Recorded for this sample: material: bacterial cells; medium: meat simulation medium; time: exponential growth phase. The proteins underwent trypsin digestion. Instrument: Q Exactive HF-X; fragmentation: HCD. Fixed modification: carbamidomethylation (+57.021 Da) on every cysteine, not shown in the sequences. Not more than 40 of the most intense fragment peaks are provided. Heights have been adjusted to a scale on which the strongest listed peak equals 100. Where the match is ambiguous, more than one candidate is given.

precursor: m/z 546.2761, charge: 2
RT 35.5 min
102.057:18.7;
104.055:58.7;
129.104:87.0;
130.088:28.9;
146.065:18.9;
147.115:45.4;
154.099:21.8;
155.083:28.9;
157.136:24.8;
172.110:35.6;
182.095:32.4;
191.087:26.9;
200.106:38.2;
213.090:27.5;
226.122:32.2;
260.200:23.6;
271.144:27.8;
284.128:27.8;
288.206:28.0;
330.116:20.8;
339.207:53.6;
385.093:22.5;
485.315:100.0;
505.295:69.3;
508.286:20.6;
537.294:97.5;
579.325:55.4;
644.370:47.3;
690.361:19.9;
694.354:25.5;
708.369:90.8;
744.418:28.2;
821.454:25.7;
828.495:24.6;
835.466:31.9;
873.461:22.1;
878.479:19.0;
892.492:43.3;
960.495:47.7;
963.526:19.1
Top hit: MSEMQPQLK 90%
Mods: none
Formula: C45H78N12O15S2
Calculated monoisotopic mass: 1090.5151 Da
Error: +20.6 ppm
Cleavages seen: 6 of 8
Protein: Membrane protein insertase YidC (yidC, A0AAW9JVY3)
Location: 88-96
Protein's organism: Carnobacterium maltaromaticum
Measured neutral mass: 1090.538 Da
Residues whose order the peaks leave open: M4-Q5, P6-Q7
Interpreted peaks:
imm E 102.057
imm M 104.055
y1-H2O+ 129.104
y1-NH3+ 130.088
y1+ 147.115
a2+ 191.087
y2+ 260.200
b3-H2O+ 330.116
int(PQL) 339.207
y4+ 485.315
y6+ 744.418
y7+ 873.461
y8+ 960.495
Likely co-fragmented peptide: QAAIEATM(+15.99)LK (2+), giving b2+ 200.106, b3+ 271.144, y4+ 508.286, y5+ 579.325, y6+ 708.369, y7+ 821.454, y8+ 892.492, y9+ 963.526